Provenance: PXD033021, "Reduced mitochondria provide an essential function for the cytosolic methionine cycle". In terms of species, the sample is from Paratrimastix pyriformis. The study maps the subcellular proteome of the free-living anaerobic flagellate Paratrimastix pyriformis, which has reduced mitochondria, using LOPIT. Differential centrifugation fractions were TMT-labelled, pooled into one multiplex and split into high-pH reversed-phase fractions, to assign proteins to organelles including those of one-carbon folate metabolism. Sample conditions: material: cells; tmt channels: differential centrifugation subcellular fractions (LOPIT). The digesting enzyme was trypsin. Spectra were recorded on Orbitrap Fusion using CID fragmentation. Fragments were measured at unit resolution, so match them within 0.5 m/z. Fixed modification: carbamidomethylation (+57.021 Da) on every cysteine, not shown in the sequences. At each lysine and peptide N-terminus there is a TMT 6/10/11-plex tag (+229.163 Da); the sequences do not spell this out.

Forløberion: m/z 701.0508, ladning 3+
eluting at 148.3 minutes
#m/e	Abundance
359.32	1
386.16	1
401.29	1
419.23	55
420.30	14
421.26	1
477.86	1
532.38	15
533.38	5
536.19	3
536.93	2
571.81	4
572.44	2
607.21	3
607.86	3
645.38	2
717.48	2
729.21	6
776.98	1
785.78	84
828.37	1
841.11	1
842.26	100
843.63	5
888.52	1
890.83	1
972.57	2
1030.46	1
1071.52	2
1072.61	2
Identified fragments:
842.26 → b14^2+
785.78 → b13^2+
419.23 → y3
532.38 → y4
420.30 → y3 M+1
533.38 → y4 M+1
571.81 → b9^2+
607.21 → b10^2+
536.19 → b8^2+
972.57 → b7
1071.52 → b8
Call: PLDQASMVAADQLIPFR
Assignment confidence: 90%
Modifications: only the fixed ones | Chemical formula: C91[13C]4H154N23[15N]O27S | Theoretical neutral mass: 2100.1241 Da | Error: +3.1 ppm | Cleavages seen: 6 of 16 | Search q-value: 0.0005 | From protein: Coatomer subunit beta (PAPYR_2611, A0ABQ8US33) | Precursor neutral mass: 2100.131 Da | Stretches of unproven order: P1-M7, D11-L13, P15-R17